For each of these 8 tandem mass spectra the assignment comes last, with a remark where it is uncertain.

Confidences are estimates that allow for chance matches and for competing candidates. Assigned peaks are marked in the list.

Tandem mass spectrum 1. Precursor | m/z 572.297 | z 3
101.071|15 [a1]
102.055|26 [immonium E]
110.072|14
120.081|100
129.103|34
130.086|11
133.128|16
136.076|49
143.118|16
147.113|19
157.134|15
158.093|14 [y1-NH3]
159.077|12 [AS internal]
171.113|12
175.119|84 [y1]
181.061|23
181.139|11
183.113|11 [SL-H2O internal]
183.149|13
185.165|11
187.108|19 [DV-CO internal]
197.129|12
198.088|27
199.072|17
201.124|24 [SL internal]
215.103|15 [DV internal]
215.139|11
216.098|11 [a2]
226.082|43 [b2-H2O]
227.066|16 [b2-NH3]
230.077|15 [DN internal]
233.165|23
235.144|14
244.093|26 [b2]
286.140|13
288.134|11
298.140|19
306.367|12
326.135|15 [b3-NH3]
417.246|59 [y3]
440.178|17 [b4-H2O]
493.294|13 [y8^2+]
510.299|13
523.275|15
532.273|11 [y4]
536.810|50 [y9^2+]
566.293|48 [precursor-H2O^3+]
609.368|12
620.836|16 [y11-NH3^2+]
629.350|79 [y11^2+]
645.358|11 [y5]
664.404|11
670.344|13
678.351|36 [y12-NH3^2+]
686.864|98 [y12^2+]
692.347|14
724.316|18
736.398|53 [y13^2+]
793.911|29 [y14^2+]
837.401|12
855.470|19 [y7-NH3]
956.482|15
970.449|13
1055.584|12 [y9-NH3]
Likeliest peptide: QDVDNASLARLDLER [99%]
Calculated mass: 1713.8646 Da; Bond coverage: 10 of 14; Protein match: Vimentin (VIM, P08670); Protein positions: 208-222; Order taken from the database: N5-A6, L8-R10, L13-E14

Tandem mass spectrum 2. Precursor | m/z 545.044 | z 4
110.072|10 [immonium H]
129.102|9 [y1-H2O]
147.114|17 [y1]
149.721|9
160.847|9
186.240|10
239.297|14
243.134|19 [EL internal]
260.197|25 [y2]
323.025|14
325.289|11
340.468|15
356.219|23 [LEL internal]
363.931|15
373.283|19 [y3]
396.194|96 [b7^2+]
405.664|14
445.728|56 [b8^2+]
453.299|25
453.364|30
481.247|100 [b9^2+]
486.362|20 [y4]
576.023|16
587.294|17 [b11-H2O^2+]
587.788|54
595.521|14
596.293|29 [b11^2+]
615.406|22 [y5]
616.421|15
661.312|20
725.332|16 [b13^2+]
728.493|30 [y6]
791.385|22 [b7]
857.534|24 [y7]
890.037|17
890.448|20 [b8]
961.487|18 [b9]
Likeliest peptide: HGERPVDVAETEELELLLK [99%]
Calculated mass: 2176.1376 Da; Bond coverage: 11 of 18; Protein match: Ankyrin repeat domain-containing protein 12 (ANKRD12, Q6UB98); Protein positions: 283-301; Order taken from the database: H1-D7, E10-T11

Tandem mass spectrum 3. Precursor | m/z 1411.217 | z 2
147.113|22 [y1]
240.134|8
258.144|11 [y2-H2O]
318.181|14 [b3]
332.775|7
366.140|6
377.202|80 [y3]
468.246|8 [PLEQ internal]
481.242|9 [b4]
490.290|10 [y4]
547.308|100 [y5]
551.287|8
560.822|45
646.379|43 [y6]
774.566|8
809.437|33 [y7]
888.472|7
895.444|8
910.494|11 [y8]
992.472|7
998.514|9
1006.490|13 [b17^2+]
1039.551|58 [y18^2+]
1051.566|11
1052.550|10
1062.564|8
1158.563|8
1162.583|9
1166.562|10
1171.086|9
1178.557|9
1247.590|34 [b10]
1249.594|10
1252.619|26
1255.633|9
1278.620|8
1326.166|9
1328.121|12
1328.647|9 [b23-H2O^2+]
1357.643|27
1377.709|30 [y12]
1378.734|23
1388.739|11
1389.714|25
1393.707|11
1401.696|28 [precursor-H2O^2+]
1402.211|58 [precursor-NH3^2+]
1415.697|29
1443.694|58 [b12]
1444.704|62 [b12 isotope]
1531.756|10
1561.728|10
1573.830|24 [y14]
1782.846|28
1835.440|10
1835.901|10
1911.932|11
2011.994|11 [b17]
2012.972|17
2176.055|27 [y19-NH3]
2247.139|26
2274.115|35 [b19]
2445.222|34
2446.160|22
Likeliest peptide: GLFYFDNSFRPVPLEQTYVGITEK via the M+1 peak [55%]; alternatively GLFYFDNSFRPVPLEQ(deam)TYVGITEK [25%]; alternatively GLFYFDN(deam)SFRPVPLEQTYVGITEK [10%]
Protein match: U5 small nuclear ribonucleoprotein 200 kDa helicase (SNRNP200, O75643); Protein positions: 672-695

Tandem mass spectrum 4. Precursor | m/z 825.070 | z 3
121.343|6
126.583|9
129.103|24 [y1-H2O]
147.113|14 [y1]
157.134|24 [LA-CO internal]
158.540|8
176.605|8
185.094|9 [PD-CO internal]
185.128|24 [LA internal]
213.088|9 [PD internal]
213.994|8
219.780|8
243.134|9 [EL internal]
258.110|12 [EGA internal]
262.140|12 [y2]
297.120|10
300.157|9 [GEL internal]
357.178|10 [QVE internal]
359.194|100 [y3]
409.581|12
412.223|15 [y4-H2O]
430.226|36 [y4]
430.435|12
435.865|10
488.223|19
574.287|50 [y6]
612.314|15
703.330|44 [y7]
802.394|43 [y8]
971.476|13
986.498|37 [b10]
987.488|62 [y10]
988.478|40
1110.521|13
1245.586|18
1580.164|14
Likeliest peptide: KLAGDMGELALEGAEGQVEGSAPDK via the M+1 peak [90%]
Calculated mass: 2471.1850 Da; Bond coverage: 9 of 24; Protein match: cAMP-dependent protein kinase inhibitor gamma (PKIG, Q9Y2B9); Protein positions: 37-61; Order taken from the database: K1-A10, L11-E15, G16-Q17, G20-S21

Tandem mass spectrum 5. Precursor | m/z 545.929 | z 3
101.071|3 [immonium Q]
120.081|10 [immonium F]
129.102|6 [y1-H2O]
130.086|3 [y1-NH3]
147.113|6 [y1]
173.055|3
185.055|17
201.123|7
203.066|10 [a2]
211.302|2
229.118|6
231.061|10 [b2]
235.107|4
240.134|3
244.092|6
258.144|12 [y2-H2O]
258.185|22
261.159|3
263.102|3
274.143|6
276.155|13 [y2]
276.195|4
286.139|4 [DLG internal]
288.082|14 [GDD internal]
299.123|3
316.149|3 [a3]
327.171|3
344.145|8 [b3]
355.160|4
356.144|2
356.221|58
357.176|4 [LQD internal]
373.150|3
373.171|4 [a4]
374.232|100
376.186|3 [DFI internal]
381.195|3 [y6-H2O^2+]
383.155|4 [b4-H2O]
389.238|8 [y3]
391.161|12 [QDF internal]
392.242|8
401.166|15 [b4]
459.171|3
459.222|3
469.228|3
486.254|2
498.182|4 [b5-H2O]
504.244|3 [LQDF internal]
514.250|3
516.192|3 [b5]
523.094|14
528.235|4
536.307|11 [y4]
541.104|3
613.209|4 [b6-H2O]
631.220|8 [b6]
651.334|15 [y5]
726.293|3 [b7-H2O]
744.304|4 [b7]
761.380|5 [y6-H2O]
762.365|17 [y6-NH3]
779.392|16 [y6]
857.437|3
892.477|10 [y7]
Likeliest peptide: DDLGDDLLQDFIEK [99%]
Calculated mass: 1634.7675 Da; Bond coverage: 12 of 13; Protein match: GTPase IMAP family member 8 (GIMAP8, Q8ND71); Protein positions: 137-150; Order taken from the database: none

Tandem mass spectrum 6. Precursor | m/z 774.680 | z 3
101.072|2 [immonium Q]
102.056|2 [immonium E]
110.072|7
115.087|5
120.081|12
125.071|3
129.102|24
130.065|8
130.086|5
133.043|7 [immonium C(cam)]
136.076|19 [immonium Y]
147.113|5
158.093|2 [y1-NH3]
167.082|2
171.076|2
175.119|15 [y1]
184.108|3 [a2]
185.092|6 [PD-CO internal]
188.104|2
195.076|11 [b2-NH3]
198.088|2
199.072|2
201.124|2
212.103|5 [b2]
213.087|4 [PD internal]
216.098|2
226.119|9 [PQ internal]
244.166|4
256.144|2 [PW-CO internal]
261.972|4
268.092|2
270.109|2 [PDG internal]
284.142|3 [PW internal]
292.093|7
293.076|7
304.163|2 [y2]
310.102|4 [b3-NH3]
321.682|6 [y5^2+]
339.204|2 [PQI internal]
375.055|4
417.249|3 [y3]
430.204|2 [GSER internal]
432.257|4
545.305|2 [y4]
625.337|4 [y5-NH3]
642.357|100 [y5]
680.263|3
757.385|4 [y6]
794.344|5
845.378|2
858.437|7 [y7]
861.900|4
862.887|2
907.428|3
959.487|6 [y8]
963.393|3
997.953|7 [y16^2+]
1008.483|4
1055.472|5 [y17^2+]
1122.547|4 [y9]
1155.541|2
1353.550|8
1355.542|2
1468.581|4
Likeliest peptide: NPDGSERPWC(cam)YTTDPQIER via the M+1 peak [90%]
Calculated mass: 2320.0179 Da; Bond coverage: 11 of 18; Order taken from the database: N1-P2, G4-C10

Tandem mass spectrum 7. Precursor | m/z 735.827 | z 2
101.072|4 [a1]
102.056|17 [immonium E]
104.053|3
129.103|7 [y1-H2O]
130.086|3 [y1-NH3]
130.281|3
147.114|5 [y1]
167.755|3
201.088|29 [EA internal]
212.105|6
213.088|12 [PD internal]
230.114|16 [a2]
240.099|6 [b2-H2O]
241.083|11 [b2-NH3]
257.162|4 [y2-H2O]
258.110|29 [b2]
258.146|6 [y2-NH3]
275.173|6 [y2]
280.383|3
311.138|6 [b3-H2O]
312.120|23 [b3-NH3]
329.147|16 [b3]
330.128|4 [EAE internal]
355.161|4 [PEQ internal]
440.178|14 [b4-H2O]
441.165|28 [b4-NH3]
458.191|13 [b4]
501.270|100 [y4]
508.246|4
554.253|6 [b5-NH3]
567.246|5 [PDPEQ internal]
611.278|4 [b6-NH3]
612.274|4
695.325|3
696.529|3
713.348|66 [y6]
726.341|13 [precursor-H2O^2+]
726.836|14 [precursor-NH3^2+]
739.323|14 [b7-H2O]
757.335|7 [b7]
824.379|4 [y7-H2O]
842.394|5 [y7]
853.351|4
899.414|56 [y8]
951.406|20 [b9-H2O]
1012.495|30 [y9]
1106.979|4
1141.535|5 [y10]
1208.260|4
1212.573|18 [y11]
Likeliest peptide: QEAELGEPDPEQK via the M+1 peak [90%]
Calculated mass: 1468.6682 Da; Bond coverage: 9 of 12; Protein match: Myosin phosphatase Rho-interacting protein (MPRIP, Q6WCQ1); Protein positions: 515-527; Order taken from the database: Q1-E2, P8-D9, P10-E11

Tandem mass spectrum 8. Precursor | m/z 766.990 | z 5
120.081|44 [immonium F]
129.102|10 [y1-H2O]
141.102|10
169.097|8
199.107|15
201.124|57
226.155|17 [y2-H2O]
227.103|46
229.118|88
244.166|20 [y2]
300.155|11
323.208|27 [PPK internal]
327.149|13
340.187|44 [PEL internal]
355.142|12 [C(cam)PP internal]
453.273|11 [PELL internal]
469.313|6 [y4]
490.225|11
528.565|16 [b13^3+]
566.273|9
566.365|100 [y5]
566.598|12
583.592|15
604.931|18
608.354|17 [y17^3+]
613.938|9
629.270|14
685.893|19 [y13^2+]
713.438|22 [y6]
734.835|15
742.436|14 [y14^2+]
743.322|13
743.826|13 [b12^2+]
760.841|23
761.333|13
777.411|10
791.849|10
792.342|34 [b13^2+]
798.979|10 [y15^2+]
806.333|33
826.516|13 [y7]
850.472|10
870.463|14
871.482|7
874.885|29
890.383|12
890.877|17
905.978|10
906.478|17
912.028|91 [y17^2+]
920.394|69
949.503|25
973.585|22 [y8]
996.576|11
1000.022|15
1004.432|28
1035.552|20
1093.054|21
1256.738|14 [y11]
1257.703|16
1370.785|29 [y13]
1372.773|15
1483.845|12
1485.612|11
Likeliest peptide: (carb)-VEPKSC(cam)DKTHTC(cam)PPC(cam)PAPELLGGPSVFLFPPKPK [75%]; alternatively VEPK(carb)SC(cam)DKTHTC(cam)PPC(cam)PAPELLGGPSVFLFPPKPK [10%]; alternatively VEPKSC(cam)DK(carb)THTC(cam)PPC(cam)PAPELLGGPSVFLFPPKPK [5%]
The site of the modification is ambiguous.

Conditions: Sample species: Homo sapiens. Protein cleavage by trypsin. Tandem mass spectra were obtained by HCD.